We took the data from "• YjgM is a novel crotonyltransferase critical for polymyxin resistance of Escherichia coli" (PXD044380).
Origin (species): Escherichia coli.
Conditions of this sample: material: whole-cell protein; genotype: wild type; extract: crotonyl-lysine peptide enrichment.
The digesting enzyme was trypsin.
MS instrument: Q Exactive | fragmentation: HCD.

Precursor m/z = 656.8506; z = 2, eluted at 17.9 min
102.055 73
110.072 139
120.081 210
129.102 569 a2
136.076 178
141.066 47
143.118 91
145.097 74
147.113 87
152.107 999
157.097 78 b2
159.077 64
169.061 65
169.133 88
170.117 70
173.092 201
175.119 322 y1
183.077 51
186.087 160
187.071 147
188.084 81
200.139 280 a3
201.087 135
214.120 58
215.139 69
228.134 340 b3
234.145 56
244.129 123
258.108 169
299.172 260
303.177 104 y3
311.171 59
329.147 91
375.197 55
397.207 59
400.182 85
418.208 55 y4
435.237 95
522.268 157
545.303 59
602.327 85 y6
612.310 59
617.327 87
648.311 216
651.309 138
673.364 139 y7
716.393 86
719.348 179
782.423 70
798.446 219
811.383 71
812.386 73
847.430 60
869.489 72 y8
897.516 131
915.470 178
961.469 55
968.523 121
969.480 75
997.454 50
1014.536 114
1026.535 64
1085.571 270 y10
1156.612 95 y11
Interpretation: GVADTK[+68.0262]AALDGAR, fairly confident
PTMs: crotonylation on K6
Precursor mass error: +6.4 ppm
Backbone bonds with an ion: 8 of 12
Protein match: Protein YhgF (yhgF, P46837)
Taxon: Escherichia coli
Precursor neutral mass: 1311.687 Da
Order not shown by the fragments: G1-V2, D4-T5, A8-L9, G11-A12